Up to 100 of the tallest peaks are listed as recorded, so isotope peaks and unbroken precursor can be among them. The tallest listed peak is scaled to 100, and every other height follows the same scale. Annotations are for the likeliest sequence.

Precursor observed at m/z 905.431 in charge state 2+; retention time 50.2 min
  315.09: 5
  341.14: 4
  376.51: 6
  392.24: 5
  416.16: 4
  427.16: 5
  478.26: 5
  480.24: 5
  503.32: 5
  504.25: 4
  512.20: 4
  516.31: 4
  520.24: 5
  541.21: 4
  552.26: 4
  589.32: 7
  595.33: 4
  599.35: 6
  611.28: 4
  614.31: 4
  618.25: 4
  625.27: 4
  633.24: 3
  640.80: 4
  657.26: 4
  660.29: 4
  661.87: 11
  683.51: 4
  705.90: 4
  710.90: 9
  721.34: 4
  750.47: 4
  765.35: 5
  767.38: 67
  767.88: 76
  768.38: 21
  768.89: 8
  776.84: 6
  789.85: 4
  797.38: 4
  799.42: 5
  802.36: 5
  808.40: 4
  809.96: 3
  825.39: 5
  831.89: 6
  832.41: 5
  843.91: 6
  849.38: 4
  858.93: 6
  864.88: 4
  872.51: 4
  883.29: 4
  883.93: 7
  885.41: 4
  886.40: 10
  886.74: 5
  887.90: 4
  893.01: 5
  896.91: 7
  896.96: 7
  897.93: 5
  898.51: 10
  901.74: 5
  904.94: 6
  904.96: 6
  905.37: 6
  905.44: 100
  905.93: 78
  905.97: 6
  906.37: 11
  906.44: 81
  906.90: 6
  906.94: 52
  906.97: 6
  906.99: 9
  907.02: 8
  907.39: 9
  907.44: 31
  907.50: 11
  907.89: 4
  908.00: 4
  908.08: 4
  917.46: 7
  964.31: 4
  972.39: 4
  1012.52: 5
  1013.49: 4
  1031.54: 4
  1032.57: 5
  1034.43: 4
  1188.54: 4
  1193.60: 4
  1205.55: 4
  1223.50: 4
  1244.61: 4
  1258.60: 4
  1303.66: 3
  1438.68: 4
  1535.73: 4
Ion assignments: [(917.46, "y7"), (1193.60, "y9"), (767.38, "y12^2+"), (831.89, "y13^2+"), (599.35, "y5-H2O"), (1012.52, "y8-H2O"), (896.91, "prec-NH3^2+"), (905.44, "prec^2+"), (341.14, "internal EPN"), (767.88, "y12^2+ isotope"), (768.38, "y12^2+ 2nd isotope"), (905.93, "prec^2+ isotope"), (906.44, "prec^2+ 2nd isotope"), (906.94, "prec^2+ 3rd isotope")]
Best match: FEPNEYIHYDLLEK
Posterior probability: 99%
Monoisotopic mass: 1808.8621 Da
Intensity explained: 52%
Backbone bonds with an ion: 4 of 13
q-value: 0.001
Observed mass: 1808.847 Da
Peptide ends: one end was not made by the enzyme
Stretches of unproven order: P3-E5, Y6-I7, H8-K14

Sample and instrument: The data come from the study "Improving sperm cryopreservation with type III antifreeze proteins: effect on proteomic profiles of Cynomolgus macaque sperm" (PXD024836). Recorded for this sample: organism: Macaca fascicularis; material: sperm. Proteins were proteolysed with trypsin. The instrument used was timsTOF Pro.